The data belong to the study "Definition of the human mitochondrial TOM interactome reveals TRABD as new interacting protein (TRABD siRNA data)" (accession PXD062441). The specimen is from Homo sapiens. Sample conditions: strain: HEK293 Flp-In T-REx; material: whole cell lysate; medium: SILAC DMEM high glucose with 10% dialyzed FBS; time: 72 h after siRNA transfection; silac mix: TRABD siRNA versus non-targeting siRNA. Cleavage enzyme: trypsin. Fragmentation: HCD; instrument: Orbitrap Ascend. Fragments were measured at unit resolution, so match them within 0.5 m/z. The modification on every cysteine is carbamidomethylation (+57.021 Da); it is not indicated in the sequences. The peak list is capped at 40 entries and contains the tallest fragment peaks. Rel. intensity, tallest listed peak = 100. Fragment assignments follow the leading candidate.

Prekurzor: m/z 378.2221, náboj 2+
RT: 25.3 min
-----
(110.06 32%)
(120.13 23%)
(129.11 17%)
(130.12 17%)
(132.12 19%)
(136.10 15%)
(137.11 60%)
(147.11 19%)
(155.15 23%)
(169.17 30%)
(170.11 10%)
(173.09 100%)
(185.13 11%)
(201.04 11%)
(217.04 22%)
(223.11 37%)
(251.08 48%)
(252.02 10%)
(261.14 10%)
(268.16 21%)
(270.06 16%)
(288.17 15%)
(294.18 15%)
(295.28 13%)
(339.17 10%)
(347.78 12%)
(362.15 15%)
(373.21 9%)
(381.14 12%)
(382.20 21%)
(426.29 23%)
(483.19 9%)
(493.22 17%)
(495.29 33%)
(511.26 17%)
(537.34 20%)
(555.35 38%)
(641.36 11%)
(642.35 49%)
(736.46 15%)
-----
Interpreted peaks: a2 173.09, y1-H2O 137.11, y5 555.35, y4 426.29, y1 155.15, y2 268.16, y5-H2O 537.34, b2 201.04, y3 339.17
Candidate sequences:
  SLESALK[+8.0142] (confidence 0.99)
Monoisotopic mass: 754.4316 Da; Intensity explained: 34%; Bonds covered: 5 of 6; From protein: Actin-related protein 2/3 complex subunit 1B (ARPC1B, O15143); Precursor neutral mass: 754.430 Da